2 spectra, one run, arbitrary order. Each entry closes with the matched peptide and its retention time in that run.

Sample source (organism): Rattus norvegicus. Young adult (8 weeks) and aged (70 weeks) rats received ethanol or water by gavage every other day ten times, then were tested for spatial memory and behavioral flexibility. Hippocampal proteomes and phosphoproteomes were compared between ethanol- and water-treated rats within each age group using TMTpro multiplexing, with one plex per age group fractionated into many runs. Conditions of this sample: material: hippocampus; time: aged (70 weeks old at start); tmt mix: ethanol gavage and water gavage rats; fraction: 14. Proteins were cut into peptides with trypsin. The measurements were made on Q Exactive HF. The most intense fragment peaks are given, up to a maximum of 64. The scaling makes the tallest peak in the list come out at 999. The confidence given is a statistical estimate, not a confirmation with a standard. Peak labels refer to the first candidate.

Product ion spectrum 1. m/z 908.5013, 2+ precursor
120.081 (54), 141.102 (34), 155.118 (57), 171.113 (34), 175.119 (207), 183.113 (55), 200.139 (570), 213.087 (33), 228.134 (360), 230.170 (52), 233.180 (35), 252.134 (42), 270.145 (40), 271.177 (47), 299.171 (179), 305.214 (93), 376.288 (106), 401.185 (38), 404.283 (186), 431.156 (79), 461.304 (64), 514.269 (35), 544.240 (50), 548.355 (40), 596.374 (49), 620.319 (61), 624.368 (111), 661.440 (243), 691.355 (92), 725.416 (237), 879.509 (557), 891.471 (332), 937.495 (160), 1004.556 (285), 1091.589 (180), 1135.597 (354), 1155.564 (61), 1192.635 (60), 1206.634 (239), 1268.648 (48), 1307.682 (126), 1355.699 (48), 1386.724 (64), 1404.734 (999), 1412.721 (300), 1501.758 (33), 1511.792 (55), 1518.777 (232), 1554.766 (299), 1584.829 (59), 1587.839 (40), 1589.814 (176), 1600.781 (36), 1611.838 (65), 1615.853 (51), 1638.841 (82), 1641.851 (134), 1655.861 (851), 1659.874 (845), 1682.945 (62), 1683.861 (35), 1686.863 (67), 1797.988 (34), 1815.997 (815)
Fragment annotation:
120.081: imm F
175.119: y1+
271.177: y2-NH3+
305.214: cleaved tag
376.288: a1+
404.283: b1+
431.156: PDW[Dioxidation] internal
461.304: b2+
544.240: PDW[Dioxidation]I internal
548.355: y4+
596.374: a3+
624.368: b3+
661.440: y5+
725.416: b4+
879.509: y6+
937.495: b6+
1091.589: y8+
1155.564: b7+
1192.635: y9+
1268.648: b8+
1355.699: y10+
1412.721: y11+
1815.997: precursor+
First choice: [TMTpro]-VGYTPDW[Dioxidation]IFLLR 0.90
Recorded at 94.0 min

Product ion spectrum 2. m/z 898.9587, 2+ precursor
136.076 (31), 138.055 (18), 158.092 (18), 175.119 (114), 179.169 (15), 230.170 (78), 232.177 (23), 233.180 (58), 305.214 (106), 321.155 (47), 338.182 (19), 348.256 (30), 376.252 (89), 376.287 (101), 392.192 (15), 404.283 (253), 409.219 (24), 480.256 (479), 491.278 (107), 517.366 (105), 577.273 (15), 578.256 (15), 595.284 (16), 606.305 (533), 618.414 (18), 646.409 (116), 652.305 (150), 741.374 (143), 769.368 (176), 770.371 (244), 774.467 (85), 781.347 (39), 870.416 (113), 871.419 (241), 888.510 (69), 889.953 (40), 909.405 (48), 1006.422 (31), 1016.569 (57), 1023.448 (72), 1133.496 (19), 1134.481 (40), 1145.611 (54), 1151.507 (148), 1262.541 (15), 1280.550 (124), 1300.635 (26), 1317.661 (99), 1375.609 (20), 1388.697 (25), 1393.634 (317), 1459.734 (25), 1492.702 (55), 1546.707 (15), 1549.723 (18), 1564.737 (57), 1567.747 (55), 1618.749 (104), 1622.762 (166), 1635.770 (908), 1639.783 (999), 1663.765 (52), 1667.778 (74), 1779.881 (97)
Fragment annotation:
136.076: imm Y
158.092: y1-NH3+
175.119: y1+
305.214: cleaved tag
321.155: y2-NH3+
338.182: y2+
376.287: a1+
392.192: y3-NH3+
404.283: b1+
409.219: y3+
480.256: y4+
517.366: b2+
577.273: y5-H2O+
578.256: y5-NH3+
595.284: y5+
618.414: a3+
646.409: b3+
652.305: y6+
774.467: b4+
781.347: y7+
888.510: b5+
889.953: precursor-H2O++
909.405: y8+
1006.422: y9-NH3+
1016.569: b6+
1023.448: y9+
1133.496: y10-H2O+
1134.481: y10-NH3+
1145.611: b7+
1151.507: y10+
1262.541: y11-H2O+
1280.550: y11+
1300.635: b9-NH3+
1317.661: b9+
1388.697: b10+
1393.634: y12+
1459.734: b11+
First choice: [TMTpro]-VLEQNQEGDAAYR 0.99
Recorded at 41.7 min